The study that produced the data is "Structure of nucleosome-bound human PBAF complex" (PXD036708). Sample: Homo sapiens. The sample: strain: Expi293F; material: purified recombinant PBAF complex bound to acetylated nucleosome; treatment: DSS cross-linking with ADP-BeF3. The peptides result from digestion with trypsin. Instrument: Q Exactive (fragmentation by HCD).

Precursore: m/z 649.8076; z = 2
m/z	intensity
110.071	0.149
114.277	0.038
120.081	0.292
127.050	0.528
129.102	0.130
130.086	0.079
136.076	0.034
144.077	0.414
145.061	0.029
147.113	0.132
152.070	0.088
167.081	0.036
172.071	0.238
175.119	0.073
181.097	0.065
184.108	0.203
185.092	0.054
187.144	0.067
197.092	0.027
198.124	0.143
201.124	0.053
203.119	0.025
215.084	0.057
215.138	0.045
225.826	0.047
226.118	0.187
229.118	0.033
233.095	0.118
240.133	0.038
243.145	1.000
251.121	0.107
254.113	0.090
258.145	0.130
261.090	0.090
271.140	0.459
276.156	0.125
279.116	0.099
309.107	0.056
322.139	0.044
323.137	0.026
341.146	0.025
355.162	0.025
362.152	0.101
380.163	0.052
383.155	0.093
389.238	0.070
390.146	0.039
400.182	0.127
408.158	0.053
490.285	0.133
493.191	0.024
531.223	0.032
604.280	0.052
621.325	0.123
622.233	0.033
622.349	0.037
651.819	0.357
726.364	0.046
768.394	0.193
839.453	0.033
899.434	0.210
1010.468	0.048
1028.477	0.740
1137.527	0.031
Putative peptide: [Carbamidomethyl]-NVEMFMTIEK
Confidence: likely, 80%
Peak assignments: 147.11 (y1), 276.16 (y2), 389.24 (y3), 490.29 (y4), 621.33 (y5), 768.39 (y6), 899.43 (y7), 1028.48 (y8), 172.07 (b1), 271.14 (b2), 400.18 (b3), 531.22 (b4), 129.10 (y1-H2O), 130.09 (y1-NH3), 258.15 (y2-H2O), 1010.47 (y8-H2O), 254.11 (b2-NH3), 383.16 (b3-NH3), 144.08 (a1), 243.15 (a2), 187.14 (internal TI-CO), 201.12 (internal VE-CO), 215.08 (internal MT-H2O), 215.14 (internal TI), 229.12 (internal VE), 233.10 (internal MT), 251.12 (internal MF-CO), 261.09 (internal EM), 279.12 (internal MF), 362.15 (internal FMT-H2O), 380.16 (internal FMT), 390.15 (internal EMF-H2O), 408.16 (internal EMF), 120.08 (imm F)